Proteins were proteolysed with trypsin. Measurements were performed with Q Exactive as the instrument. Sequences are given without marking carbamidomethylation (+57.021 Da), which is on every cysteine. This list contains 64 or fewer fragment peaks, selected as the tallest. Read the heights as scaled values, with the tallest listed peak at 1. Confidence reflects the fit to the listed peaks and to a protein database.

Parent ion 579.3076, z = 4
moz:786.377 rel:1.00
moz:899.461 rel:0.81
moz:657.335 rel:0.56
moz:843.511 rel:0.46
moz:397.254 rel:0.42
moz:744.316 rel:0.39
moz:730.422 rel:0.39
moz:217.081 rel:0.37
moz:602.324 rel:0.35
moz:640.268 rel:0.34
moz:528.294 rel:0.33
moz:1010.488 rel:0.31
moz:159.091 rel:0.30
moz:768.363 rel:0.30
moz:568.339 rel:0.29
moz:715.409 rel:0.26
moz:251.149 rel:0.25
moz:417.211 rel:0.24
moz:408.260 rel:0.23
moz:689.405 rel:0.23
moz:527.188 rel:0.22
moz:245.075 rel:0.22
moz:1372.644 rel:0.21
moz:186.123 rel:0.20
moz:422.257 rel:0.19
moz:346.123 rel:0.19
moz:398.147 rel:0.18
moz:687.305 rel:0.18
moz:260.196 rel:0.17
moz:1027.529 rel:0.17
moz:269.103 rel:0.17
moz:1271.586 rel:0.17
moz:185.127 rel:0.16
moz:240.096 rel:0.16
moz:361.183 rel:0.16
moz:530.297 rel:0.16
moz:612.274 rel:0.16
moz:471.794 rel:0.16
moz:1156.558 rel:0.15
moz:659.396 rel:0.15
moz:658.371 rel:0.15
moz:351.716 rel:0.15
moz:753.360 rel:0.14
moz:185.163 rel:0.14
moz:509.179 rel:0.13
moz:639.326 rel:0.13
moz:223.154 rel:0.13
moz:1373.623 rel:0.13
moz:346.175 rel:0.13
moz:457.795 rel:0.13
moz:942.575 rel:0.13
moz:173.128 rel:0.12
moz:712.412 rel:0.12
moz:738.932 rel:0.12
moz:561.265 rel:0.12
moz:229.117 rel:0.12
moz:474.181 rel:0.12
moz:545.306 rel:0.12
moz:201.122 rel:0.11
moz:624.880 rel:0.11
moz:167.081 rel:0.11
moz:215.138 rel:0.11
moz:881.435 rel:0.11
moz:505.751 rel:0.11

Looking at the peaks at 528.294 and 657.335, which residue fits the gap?
Difference 129.041, in line with glutamate (E) (residue mass 129.043).

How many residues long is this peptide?
Length: 20 residues.

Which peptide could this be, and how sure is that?
* GKKPTFALVTDEQLEEMHLK (0.99)

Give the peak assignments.
internal VT-CO	173.128
internal AL	185.127
b2+	186.123
internal VT	201.122
internal TD	217.081
internal HL-CO	223.154
internal DE	245.075
internal HL	251.149
y2+	260.196
internal MH	269.103
internal TDE	346.123
internal PTF	346.175
y3+	397.254
internal EMH	398.147
internal PTFA	417.211
b8++	422.257
b9++	471.794
internal TDEQ	474.181
y8-NH3++	505.751
internal EEMH	527.188
y4+	528.294
internal PTFAL	530.297
y5-H2O+	639.326
y5+	657.335
b7-H2O+	712.412
b7+	730.422
y6-H2O+	768.363
y6+	786.377
b8+	843.511
y7+	899.461
b9+	942.575
y8-NH3+	1010.488
y8+	1027.529
y9+	1156.558
y10+	1271.586
y11+	1372.644

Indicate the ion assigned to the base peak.
m/z 786.377: y6+, the last 6 residues (EEMHLK), charge 1+.

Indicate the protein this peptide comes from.
MRPS22 (MEDL_27296, A0A8S3S8V3), residues 76 to 95.

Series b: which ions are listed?
b2, b7, b8 and b9.

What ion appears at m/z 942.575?
The m/z 942.575 peak is b9+, meaning the first 9 residues (GKKPTFALV), charge 1+.